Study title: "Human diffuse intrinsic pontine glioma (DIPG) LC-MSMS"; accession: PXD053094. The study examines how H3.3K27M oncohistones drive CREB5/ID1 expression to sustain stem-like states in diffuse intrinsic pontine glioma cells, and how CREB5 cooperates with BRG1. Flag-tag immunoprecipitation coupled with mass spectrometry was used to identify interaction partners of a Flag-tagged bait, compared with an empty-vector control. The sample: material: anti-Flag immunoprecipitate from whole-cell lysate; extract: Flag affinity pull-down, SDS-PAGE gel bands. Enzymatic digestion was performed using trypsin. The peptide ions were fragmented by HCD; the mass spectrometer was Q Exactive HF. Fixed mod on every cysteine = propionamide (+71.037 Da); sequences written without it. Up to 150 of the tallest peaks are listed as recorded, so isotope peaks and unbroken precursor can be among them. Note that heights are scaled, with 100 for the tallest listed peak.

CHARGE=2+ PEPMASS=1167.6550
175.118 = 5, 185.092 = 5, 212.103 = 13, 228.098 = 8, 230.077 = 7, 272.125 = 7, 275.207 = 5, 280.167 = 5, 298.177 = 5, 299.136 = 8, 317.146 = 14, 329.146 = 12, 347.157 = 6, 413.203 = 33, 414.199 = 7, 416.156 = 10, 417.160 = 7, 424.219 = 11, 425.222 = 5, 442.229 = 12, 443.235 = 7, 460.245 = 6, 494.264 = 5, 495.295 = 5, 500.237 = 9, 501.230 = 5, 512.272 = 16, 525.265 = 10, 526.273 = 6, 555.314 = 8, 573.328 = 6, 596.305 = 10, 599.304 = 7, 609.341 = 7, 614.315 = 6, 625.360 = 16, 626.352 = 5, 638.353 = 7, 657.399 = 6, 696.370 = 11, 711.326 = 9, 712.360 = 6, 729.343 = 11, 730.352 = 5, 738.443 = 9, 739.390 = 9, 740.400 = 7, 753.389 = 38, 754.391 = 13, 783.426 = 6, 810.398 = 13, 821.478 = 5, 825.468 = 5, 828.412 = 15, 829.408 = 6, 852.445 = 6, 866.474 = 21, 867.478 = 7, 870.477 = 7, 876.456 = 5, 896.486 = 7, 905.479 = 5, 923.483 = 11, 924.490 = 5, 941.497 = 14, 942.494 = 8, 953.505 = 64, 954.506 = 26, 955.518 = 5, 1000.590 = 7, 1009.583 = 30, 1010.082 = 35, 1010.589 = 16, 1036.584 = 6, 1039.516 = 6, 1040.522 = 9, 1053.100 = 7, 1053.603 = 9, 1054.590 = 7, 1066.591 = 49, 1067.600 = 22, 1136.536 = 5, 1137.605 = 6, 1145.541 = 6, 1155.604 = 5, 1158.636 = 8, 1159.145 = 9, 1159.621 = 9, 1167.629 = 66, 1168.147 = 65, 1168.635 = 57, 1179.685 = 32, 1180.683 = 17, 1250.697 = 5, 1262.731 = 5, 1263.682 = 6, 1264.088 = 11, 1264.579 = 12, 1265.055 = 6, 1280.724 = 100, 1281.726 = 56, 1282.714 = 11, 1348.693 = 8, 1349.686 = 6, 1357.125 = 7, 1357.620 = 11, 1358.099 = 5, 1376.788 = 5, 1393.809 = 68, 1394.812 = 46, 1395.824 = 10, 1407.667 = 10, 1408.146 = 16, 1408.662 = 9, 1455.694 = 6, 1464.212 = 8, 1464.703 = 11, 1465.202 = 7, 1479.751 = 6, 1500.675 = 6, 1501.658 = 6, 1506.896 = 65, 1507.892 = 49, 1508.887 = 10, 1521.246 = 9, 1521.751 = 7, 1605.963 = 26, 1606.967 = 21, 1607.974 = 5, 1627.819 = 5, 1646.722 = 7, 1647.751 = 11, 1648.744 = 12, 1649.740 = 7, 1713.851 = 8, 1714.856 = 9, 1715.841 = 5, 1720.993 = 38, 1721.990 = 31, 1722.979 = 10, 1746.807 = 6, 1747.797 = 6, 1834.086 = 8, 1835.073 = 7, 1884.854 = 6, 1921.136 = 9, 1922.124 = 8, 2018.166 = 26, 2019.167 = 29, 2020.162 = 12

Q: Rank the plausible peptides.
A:
- ASASPSLDVLITLLSLGSNGYKK [0.99]

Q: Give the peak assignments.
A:
y2: 275.207
y4: 495.295
y5: 609.341
y6: 696.370
y7: 753.389
y8: 866.474
y9: 953.505
y10: 1066.591
y11: 1179.685
y12: 1280.724
y13: 1393.809
y14: 1506.896
y15: 1605.963
y16: 1720.993
y17: 1834.086
y19: 2018.166
y19^2: 1009.583
y20^2: 1053.100
b4: 317.146
b5: 414.199
b6: 501.230
b7: 614.315
b8: 729.343
b9: 828.412
b10: 941.497
b11: 1054.590
y13-NH3: 1376.788
b3-H2O: 212.103
b4-H2O: 299.136
b7-H2O: 596.305
b8-H2O: 711.326
b9-H2O: 810.398
b10-H2O: 923.483
b13-H2O: 1250.697
prec-H2O^2: 1158.636
int SP: 185.092
int SPS: 272.125
int PSL-H2O: 280.167
int PSL: 298.177
int PSLD: 413.203
int PSLDV: 512.272
int PSLDVL: 625.360
b8+i: 730.352
y7+i: 754.391
b9+i: 829.408
y8+i: 867.478
b10-H2O+i: 924.490
b10+i: 942.494
y9+i: 954.506
y9+2i: 955.518
y19^2+i: 1010.082
y19^2+2i: 1010.589
y20^2+i: 1053.603
y10+i: 1067.600
prec-H2O^2+i: 1159.145
y11+i: 1180.683
y12+i: 1281.726
y13+i: 1394.812
y13+2i: 1395.824
y14+i: 1507.892
y14+2i: 1508.887
y15+i: 1606.967
y15+2i: 1607.974
y16+i: 1721.990
y16+2i: 1722.979
y19+i: 2019.167
y19+2i: 2020.162